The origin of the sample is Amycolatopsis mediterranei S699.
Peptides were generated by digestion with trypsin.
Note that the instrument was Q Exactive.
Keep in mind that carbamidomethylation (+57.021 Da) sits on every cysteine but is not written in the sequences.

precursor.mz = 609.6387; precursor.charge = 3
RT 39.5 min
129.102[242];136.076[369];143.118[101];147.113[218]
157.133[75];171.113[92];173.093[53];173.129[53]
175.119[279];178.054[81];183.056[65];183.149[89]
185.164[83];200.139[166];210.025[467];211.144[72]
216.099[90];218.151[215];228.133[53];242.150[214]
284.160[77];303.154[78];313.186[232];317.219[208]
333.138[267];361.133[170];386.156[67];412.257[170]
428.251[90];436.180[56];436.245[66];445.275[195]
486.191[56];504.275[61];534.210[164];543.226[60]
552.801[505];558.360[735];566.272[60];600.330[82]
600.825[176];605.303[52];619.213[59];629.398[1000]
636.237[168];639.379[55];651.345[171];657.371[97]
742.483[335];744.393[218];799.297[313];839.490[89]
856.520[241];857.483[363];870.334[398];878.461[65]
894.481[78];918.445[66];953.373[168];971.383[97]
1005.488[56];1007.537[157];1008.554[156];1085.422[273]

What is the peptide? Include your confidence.
NPDHGDYATNLALQVAK
Probability: 99%

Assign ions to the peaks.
{"y1": 147.113, "y2": 218.151, "y3": 317.219, "y4": 445.275, "y5": 558.360, "y6": 629.398, "y7": 742.483, "y8": 856.520, "b6": 636.237, "b7": 799.297, "b8": 870.334, "b9": 971.383, "b9^2+": 486.191, "b10": 1085.422, "b10^2+": 543.226, "y1-H2O": 129.102, "y2-H2O": 200.139, "y4-NH3": 428.251, "y8-NH3": 839.490, "b6-NH3": 619.213, "b9-H2O": 953.373, "b10-H2O^2+": 534.210, "internal VA-CO": 143.118, "internal VA": 171.113, "internal AT": 173.093, "internal TN": 216.099, "internal NL": 228.133, "internal LQ": 242.150, "internal ALQ": 313.186, "internal NLAL": 412.257, "immonium Y": 136.076}

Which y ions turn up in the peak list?
y1, y2, y3, y4, y5, y6, y7 and y8.

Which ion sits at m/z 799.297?
Ion: b7. m/z: 799.297. Corresponds to the first 7 residues (NPDHGDY), charge 1+.